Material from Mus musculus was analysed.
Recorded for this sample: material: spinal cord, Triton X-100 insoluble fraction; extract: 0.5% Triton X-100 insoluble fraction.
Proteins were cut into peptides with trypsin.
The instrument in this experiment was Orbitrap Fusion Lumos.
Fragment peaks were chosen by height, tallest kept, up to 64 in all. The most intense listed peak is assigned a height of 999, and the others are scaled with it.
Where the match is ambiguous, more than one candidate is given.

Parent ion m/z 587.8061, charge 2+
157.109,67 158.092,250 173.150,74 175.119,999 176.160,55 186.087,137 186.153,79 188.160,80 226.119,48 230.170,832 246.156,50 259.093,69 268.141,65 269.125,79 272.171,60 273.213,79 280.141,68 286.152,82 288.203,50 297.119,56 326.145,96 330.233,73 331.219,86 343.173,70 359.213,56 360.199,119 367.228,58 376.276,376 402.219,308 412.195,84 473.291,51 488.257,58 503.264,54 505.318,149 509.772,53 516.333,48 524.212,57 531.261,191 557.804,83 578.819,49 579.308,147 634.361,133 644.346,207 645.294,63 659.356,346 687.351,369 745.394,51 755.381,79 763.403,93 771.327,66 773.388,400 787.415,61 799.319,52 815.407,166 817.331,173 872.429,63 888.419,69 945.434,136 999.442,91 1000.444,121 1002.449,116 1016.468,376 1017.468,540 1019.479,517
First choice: (tmt)-GDEGVQGQR - 99%
Bonds covered: 7 of 8 | Taxon: Mus musculus | Observed mass: 1173.598 Da
Peaks accounted for:
ion	m/z
y1	175.119
intact tag	230.170
y7	773.388
b5	687.351
a5	659.356
b2	402.219
y1-NH3	158.092
y6	644.346
b3	531.261
b6	815.407
y3	360.199
y2-NH3	286.152
y7-H2O	755.381
y3-NH3	343.173
y8	888.419
y1-H2O	157.109
b7	872.429
a6	787.415
y4	488.257
a3	503.264